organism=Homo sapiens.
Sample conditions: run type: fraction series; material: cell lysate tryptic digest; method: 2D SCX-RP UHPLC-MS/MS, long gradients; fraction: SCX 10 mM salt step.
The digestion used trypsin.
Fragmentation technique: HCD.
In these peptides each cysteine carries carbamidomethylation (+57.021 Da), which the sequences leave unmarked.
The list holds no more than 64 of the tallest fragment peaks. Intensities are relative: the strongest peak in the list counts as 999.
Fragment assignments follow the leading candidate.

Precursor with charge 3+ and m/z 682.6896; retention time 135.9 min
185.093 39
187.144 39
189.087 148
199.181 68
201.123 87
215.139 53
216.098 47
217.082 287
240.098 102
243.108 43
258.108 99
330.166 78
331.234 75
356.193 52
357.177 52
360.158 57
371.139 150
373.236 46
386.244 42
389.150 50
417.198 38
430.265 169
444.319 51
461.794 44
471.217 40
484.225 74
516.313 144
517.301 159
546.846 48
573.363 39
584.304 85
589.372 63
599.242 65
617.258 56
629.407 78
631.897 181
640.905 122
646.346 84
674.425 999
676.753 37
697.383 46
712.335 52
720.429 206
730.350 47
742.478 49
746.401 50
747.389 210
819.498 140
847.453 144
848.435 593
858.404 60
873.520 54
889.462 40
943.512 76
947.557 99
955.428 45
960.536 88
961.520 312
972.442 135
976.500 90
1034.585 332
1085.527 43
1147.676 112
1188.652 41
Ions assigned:
430.265: y4
517.301: y5
646.346: y6
747.389: y7
848.435: y8
961.520: y9
1188.652: y11
258.108: b2
389.150: b3
617.258: b5
730.350: b6
858.404: b7
972.442: b8
1085.527: b9
943.512: y9-H2O
240.098: b2-H2O
371.139: b3-H2O
484.225: b4-H2O
599.242: b5-H2O
712.335: b6-H2O
955.428: b8-NH3
356.193: int LQN
357.177: int DLQ
360.158: int MID
471.217: int DLQN
Proposed sequence: EQMIDLQNLLTTQ[Deamidated]SPSVK
Certainty: firm, 99%
Alternatives: n/a
Explained intensity: 39%; Cleavages seen: 12 of 17; Precursor neutral mass: 2045.047 Da